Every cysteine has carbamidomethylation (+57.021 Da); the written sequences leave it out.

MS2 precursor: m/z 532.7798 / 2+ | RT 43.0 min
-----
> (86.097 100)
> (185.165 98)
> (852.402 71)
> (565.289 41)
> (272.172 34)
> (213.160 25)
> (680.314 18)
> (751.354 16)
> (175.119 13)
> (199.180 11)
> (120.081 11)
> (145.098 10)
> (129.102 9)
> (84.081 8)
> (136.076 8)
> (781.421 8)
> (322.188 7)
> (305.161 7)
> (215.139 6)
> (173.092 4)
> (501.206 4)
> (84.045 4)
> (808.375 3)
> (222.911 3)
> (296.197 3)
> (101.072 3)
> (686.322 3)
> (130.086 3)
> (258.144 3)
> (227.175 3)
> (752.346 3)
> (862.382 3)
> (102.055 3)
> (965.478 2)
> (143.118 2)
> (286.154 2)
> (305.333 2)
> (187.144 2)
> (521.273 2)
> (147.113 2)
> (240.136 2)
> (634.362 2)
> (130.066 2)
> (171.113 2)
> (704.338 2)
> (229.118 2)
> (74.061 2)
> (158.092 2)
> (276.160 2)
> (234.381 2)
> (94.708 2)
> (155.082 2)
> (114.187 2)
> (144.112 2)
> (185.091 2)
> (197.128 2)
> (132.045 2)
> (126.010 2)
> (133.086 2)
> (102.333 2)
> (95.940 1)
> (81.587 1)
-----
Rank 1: VITADGWFR
Confidence in the match: confident, 99%
Formula: C50H73N13O13
Matched intensity: 74%
Bond coverage: 7 of 8
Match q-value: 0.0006
Observed mass: 1063.545 Da
Annotation: {"imm L/I": 86.097, "a2": 185.165, "y7": 852.402, "y4": 565.289, "b2": 213.160, "y5": 680.314, "y6": 751.354, "y1": 175.119, "imm F": 120.081, "int. TA-CO": 145.098, "y2": 322.188, "y2-NH3": 305.161, "int. IT": 215.139, "int. TA": 173.092, "b3-H2O": 296.197, "y8": 965.478, "int. IT-CO": 187.144, "imm T": 74.061, "y1-NH3": 158.092, "int. TA-H2O": 155.082, "int. IT-H2O": 197.128}

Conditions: Sample source (organism): Verticillium dahliae JR2. The study characterises the four velvet proteins of the plant-pathogenic fungus Verticillium dahliae (Vel1, Vel2, Vel3, Vos1) in development, secondary metabolism and tomato infection. For the proteomics part, GFP-tagged velvet proteins were affinity-purified from vegetative mycelium with GFP-Trap beads and compared with free GFP and wild-type controls to find interaction partners. Sample conditions: strain: JR2; material: vegetative mycelium; medium: potato dextrose medium; time: 72 h growth; extract: GFP-Trap affinity pull-down eluate. Proteolysis was carried out with trypsin. Instrument = Q Exactive HF; fragmentation = HCD.